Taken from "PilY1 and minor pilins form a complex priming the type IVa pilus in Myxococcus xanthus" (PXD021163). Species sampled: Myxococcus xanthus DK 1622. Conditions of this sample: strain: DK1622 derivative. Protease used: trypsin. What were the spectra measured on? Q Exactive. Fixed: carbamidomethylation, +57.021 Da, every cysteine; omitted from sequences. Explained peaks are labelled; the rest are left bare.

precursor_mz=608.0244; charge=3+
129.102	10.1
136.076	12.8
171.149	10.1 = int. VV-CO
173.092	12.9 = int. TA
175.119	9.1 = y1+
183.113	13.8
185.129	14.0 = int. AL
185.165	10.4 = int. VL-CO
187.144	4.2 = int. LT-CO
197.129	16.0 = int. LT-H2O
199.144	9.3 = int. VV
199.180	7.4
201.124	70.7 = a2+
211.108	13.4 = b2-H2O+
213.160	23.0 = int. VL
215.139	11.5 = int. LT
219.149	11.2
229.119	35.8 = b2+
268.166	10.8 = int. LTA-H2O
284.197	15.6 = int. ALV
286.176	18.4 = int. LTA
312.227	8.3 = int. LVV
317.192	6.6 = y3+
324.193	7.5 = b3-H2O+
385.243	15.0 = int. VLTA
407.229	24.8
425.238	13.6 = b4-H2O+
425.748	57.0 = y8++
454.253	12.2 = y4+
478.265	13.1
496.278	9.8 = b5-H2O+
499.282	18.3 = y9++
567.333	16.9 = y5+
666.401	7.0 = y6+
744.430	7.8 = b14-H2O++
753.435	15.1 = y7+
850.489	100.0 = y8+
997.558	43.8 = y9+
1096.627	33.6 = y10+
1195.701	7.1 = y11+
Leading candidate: EVLTALVVFPSVLHAAR 99%
Modified residues: none
Molecular formula: C85H140N22O22
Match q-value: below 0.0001
Order taken from the database: E1-V2, L3-L6